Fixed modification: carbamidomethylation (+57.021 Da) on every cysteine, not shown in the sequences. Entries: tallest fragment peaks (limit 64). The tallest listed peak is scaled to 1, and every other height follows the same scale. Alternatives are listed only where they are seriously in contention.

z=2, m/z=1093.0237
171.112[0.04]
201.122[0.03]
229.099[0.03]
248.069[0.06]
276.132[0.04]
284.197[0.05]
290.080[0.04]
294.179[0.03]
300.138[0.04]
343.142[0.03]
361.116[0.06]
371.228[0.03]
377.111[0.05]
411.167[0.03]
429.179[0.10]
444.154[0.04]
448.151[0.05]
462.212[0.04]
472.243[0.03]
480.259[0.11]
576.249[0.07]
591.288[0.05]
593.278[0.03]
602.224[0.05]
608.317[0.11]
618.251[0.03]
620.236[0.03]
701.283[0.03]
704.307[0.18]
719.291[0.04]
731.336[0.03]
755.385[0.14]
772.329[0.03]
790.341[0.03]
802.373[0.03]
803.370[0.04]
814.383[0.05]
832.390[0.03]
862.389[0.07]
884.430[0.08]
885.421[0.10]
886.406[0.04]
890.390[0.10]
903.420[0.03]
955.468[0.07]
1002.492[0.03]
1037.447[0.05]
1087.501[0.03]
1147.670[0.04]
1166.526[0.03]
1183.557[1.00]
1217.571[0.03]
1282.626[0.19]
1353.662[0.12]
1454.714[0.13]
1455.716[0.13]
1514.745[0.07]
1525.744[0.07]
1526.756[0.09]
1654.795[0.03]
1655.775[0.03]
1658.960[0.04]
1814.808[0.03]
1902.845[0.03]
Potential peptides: unknown

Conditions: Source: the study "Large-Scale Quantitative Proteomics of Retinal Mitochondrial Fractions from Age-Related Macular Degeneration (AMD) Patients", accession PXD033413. The sample was prepared from Homo sapiens. Recorded for this sample: material: retinal pigment epithelium, organelle-enriched fraction; clinical group: early AMD (Minnesota Grading System stage 2). Digestion enzyme: trypsin. Run on Orbitrap Fusion Lumos.